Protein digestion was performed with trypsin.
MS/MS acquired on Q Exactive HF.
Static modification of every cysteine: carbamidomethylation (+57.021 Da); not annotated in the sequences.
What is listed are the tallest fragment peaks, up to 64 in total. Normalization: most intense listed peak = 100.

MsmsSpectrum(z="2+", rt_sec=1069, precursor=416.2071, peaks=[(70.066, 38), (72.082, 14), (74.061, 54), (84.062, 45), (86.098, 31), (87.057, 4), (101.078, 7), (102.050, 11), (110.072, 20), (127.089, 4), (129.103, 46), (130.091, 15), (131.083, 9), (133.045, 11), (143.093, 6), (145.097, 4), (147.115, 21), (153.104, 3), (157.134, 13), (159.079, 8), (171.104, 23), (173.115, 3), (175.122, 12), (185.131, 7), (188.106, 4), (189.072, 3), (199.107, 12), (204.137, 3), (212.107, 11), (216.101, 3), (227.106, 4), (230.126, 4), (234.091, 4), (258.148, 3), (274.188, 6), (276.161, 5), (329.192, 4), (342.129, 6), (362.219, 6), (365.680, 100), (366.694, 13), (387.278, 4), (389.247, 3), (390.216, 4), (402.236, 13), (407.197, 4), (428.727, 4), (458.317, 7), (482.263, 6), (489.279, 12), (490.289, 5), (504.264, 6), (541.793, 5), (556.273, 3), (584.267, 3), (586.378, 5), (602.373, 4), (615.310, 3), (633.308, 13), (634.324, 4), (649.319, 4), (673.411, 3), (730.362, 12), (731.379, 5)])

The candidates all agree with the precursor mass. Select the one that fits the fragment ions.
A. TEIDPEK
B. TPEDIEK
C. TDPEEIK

Answer: B, TPEDIEK. Match counts for b and y ions: 4 for A, 8 for B and 4 for C.

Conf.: 0.99
Fragment assignments: 365.680 is y6++, 74.061 is a1, 129.103 is y1-H2O, 70.066 is P immonium, 86.098 is L/I immonium, 147.115 is y1, 633.308 is y5, 199.107 is b2, 730.362 is y6, 342.129 is internal PED, 504.264 is y4, 276.161 is y2, 407.197 is parent-H2O++, 389.247 is y3, 615.310 is y5-H2O, 258.148 is y2-H2O